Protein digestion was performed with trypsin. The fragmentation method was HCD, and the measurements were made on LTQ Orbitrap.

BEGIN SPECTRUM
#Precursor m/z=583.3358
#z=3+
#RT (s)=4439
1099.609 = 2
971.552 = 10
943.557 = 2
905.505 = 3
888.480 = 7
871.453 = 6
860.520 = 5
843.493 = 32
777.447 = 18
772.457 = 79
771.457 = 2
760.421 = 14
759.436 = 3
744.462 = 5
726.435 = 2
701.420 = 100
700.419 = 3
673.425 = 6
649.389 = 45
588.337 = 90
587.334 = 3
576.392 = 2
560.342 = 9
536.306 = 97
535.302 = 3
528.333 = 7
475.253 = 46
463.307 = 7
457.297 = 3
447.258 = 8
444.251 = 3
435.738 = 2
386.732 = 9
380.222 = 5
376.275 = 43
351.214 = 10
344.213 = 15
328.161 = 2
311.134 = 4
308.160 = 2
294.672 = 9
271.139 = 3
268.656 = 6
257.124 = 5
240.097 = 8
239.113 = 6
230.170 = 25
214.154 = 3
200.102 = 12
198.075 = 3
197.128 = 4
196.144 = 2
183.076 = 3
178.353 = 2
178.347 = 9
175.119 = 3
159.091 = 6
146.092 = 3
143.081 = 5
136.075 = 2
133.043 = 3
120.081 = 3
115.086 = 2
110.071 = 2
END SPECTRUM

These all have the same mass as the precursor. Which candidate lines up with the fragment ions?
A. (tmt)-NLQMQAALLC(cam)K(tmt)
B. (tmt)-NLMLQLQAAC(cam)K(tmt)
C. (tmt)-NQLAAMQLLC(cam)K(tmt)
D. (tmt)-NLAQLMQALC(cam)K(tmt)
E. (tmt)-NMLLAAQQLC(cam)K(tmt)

Option E: (tmt)-NMLLAAQQLC(cam)K(tmt). Count of matched b and y ions: 7 for A, 7 for B, 6 for C, 8 for D and 14 for E.

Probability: 0.99
Peaks accounted for: y1 (376.275), y2 (536.306), y2(2+) (268.656), y3 (649.389), y4 (777.447), y5 (905.505), b1 (344.213), b2 (475.253), b3 (588.337), b4 (701.420), b5 (772.457), b6 (843.493), b7 (971.552), b8 (1099.609), y4-H2O (759.436), y4-NH3 (760.421), y5-NH3 (888.480), a2 (447.258), a3 (560.342), a4 (673.425), a5 (744.462), a7 (943.557), int AA-CO (115.086), int AA (143.081), int AQ (200.102), int QQ (257.124), int AAQ (271.139), int AQQ (328.161), imm(C(cam)) (133.043), cleaved tag (230.170)